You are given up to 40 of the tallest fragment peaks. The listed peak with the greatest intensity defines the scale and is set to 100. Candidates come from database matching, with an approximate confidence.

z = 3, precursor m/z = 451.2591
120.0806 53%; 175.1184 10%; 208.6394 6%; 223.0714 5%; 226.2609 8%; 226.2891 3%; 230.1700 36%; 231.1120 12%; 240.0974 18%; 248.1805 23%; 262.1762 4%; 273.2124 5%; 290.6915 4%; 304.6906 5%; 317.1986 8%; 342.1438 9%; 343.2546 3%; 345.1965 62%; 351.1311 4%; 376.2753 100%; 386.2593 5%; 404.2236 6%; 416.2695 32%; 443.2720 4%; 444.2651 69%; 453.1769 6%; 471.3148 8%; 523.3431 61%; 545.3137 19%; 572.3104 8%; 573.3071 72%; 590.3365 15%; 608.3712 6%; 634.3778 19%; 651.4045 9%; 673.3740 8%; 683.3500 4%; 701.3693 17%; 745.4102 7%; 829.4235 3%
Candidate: [+229.1629]-DVEQQFK[+229.1629] (confidence 98%)
Chemical formula: C55[13C]8H100N12[15N]2O18
Precursor mass error: +0.4 ppm
Protein: DNA replication licensing factor MCM6 (MCM6, Q14566)
Residues: 167-173
Taxon: Homo sapiens
Observed mass: 1350.755 Da
Order not fixed by the main ion series: none
Fragment matches: Imm-F at 120.08, tag ion at 230.17, y2++ at 262.18, a1 at 317.20, b1 at 345.20, y1 at 376.28, a2 at 416.27, b2 at 444.27, y2 at 523.34, a3 at 545.31, b3 at 573.31, y3-NH3 at 634.38, y3 at 651.40, a4 at 673.37, b4-H2O at 683.35, b4 at 701.37, b5 at 829.42

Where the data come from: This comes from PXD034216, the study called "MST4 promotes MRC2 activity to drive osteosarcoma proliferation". The sample is from Homo sapiens. The sample: strain: SaOS-2; material: osteosarcoma cells; tmt mix: MST4 overexpression and empty vector control, three replicates each. Digestion was done with trypsin. MS2 spectra: HCD, acquired on Orbitrap Fusion.